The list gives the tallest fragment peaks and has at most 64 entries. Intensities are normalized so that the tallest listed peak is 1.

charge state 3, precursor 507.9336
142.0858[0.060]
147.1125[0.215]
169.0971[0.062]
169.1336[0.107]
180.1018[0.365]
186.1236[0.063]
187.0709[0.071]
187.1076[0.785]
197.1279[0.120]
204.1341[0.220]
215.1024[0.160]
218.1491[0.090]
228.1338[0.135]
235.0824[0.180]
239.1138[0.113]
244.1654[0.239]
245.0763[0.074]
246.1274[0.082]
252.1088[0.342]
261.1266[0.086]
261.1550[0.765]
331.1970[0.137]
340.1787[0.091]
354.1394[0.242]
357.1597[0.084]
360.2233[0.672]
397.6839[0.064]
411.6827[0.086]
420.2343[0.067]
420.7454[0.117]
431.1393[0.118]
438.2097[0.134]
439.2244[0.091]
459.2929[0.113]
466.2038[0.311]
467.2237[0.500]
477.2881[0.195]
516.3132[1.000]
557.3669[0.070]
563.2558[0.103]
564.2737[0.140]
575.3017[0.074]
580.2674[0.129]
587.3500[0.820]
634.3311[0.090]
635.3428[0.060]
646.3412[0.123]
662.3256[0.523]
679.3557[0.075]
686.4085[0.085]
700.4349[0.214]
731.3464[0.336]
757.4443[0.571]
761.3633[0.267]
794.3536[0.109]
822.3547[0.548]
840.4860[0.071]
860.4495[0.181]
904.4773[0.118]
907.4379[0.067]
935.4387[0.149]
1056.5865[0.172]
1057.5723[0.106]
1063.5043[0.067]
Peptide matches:
1. DVNHPVC(cam)LAGVVGGK [almost certain]
Calculated mass: 1520.7769 Da
Error: +1.3 ppm
Bonds covered: 12 of 14
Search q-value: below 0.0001
Observed mass: 1520.779 Da
Stretches of unproven order: D1-V2, N3-H4
Annotation:
mz,ion
147.1125,y1
204.1341,y2
261.1550,y3
360.2233,y4
459.2929,y5
516.3132,y6
587.3500,y7
700.4349,y8
1056.5865,y11
215.1024,b2
466.2038,b4
563.2558,b5
662.3256,b6
822.3547,b7
411.6827,b7^2+
935.4387,b8
1063.5043,b10
186.1236,y2-18
187.1076,a2
438.2097,a4
634.3311,a6
907.4379,a8
169.1336,internal PV-28
197.1279,internal PV
228.1338,internal AGV
252.1088,internal NH
357.1597,internal PVC(cam)

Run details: Sample details: organism: Bdellovibrio bacteriovorus; material: cells; extract: whole cell extract; method: Q Exactive, HCD, 120 min gradient. Digest: trypsin. The experiment used HCD for fragmentation.